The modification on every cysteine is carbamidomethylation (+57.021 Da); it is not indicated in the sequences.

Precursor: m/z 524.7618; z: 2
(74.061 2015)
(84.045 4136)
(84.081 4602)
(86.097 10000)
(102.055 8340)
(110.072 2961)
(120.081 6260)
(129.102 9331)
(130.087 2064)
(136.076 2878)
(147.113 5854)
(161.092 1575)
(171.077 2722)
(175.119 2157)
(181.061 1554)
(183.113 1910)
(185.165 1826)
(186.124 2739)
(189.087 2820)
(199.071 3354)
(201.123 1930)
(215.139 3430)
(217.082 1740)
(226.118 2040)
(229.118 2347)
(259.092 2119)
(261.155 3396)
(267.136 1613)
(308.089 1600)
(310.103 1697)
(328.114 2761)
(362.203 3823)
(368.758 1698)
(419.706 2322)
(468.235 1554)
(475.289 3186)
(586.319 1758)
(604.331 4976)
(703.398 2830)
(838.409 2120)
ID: ESEVELTNK (99%)
Modifications: none | Chemical formula: C43H73N11O19 | Precursor mass error: +0.6 ppm | Source protein: Scaffold attachment factor B1 isoform X1 (safb, A0AC58IDS4) | Location: 316-324 | Species: Danio rerio | Precursor neutral mass: 1047.509 Da
Peak annotations: 147.113 [y1], 261.155 [y2], 362.203 [y3], 475.289 [y4], 604.331 [y5], 703.398 [y6], 217.082 [b2], 129.102 [y1-H2O], 130.087 [y1-NH3], 586.319 [y5-H2O], 199.071 [b2-H2O], 328.114 [b3-H2O], 102.055 [a1], 189.087 [a2], 201.123 [int EV-CO], 215.139 [int LT], 229.118 [int EV], 74.061 [imm. T], 84.045 [imm. E-H2O], 84.081 [imm. K-NH3], 86.097 [imm. L/I]

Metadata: Source species: Danio rerio. TCA precipitation, PreOmics iST tryptic digestion, C18 nanoLC (180 min gradient), Q Exactive Plus DDA top10 positive mode, label-free spectral counts. Conditions of this sample: material: whole brain homogenate. Enzyme: trypsin.